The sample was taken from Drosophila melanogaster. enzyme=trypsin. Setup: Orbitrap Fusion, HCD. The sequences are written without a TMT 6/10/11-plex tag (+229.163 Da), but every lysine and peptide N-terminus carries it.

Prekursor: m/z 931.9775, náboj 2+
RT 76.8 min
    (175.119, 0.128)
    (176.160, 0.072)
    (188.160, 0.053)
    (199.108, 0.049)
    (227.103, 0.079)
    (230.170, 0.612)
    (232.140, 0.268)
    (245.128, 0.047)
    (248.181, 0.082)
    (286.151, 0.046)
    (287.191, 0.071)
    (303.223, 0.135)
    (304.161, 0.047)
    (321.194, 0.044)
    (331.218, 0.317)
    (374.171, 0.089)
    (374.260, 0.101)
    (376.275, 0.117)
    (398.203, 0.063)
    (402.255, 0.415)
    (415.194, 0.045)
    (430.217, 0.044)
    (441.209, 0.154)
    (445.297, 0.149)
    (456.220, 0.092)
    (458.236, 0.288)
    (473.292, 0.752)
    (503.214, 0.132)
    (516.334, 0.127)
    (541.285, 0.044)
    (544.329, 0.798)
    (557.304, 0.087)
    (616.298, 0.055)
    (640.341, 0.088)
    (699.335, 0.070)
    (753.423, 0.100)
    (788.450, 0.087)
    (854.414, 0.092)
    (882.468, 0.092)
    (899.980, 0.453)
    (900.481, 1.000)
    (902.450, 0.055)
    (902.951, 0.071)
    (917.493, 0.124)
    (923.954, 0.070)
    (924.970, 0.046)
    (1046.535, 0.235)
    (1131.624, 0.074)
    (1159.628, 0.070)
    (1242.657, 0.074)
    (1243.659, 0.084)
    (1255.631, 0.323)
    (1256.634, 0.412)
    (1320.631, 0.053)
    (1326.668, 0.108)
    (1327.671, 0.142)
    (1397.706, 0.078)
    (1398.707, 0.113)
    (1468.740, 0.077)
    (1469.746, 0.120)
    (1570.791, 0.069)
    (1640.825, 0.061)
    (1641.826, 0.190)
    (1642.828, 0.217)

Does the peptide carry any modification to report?
Yes, it bears oxidation on M10.

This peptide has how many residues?
The peptide has 15 residues.

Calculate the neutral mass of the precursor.
1861.940 Da [(m/z − 1.00728) × 2].

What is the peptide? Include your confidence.
* TAAAPFEEIM(ox)VPEGR | 99%

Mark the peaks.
{"y1+": 175.119, "tag ion": 230.170, "y2+": 232.140, "a1+": 303.223, "b1+": 331.218, "int(PFE)": 374.171, "a2+": 374.260, "b2+": 402.255, "y4-NH3+": 441.209, "a3+": 445.297, "y4+": 458.236, "b3+": 473.292, "int(PFEE)": 503.214, "a4+": 516.334, "b4+": 544.329, "y5+": 557.304, "int(PFEEI)": 616.298, "y6-CH4SO+": 640.341, "y7-CH4SO+": 753.423, "b6+": 788.450, "y8-CH4SO+": 882.468, "precursor-CH4SO++": 899.980, "b7+": 917.493, "b8+": 1046.535, "a9+": 1131.624, "b9+": 1159.628, "b10-CH4SO+": 1242.657, "b10-CH4SO+ M+1": 1243.659, "y11-CH4SO+": 1255.631, "y11-CH4SO+ M+1": 1256.634, "y12-CH4SO+": 1326.668, "y12-CH4SO+ M+1": 1327.671, "y13-CH4SO+": 1397.706, "y13-CH4SO+ M+1": 1398.707, "y14-CH4SO+": 1468.740, "y14-CH4SO+ M+1": 1469.746}

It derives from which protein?
Crossveinless d (cv-d, Q9VF24), residues 909 to 923.

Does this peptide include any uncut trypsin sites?
No, none.

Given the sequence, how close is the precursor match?
The calculated m/z is 931.9796, so the error is -2.3 ppm.

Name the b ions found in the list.
b1, b2, b3, b4, b6, b7, b8 and b9.